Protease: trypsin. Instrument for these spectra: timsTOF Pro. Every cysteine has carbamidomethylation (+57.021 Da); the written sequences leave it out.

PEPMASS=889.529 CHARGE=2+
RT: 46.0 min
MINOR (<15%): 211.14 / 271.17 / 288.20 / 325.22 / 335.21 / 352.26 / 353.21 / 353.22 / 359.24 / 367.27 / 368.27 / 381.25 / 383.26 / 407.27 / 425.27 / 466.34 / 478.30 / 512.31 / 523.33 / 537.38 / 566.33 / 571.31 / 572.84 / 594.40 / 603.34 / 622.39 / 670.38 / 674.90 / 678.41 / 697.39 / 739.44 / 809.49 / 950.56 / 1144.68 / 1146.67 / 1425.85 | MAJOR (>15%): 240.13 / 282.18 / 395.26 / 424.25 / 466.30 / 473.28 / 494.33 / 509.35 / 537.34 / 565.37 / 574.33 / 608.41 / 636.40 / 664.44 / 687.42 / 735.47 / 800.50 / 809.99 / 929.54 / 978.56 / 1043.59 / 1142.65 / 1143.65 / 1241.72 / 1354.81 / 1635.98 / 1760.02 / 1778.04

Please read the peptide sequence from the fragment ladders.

The precursor is at m/z 889.529, its charge is 2+, and its neutral mass is 1777.043 Da.

y ions, from the C-terminus, starting at water plus a proton (19.018):
y2 288.20: +269.18 = maybe L/I + R; order not shown
y3 359.24: +71.04 = A
y4 473.28: +114.04 = N
y5 574.33: +101.05 = T
y6 687.42: +113.09 = L/I
y7 800.50: +113.08 = L/I
y8 929.54: +129.04 = E
y9 1043.59: +114.05 = N
y10 1142.65: +99.06 = V
y11 1241.72: +99.07 = V
y12 1354.81: +113.09 = L/I
y13 1425.85: +71.04 = A
y15 1635.98: +210.13 = maybe L/I + P; order not shown
Between the last y ion and the whole peptide (MH+): 142.07 = possibly A + A

b series read N-terminus first; origin at a proton (1.007):
b? 240.13: +239.12 = an open gap
b? 353.22: +113.09 = L/I
b? 424.25: +71.03 = A
b? 537.34: +113.09 = L/I
b? 636.40: +99.06 = V
b? 735.47: +99.07 = V
b? 978.56: +243.09 = maybe D + Q, or E + N, or G + W; order not shown

Between the cleavages of b 240.13 and y 1635.98, by the precursor mass: 97.05 = P

Putting the steps together: <gap 142.07>PLALVVNELLTNA<gap 269.18>. This is not a full sequence. I and L are not distinguished.

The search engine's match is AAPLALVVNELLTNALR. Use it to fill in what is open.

- AA: calculated 142.074, observed 142.07
- LR: calculated 269.185, observed 269.18
Whole peptide: calculated 1777.046 Da, measured 1777.043.

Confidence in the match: confident, 99%
Ion assignments:
  537.34 b6
  574.33 y5
  1635.98 y15
  424.25 b5
  395.26 int PLAL
  1043.59 y9
  282.18 int APL
  687.42 y6
  636.40 b7
  1241.72 y11
  494.33 int PLALV
  735.47 b8
  240.13 b3
  929.54 y8
  1143.65 y10 M+1
  1142.65 y10
  800.50 y7
  1354.81 y12
  809.99 y15-NH3++
  608.41 a7
  473.28 y4
  978.56 b10
  1778.04 precursor
  288.20 y2
  353.22 b4
  359.24 y3
  1425.85 y13
  809.49 y15-H2O++
  950.56 a10
  325.22 a4
  335.21 b4-H2O
  383.26 int ALVV
  670.38 y6-NH3
  271.17 y2-NH3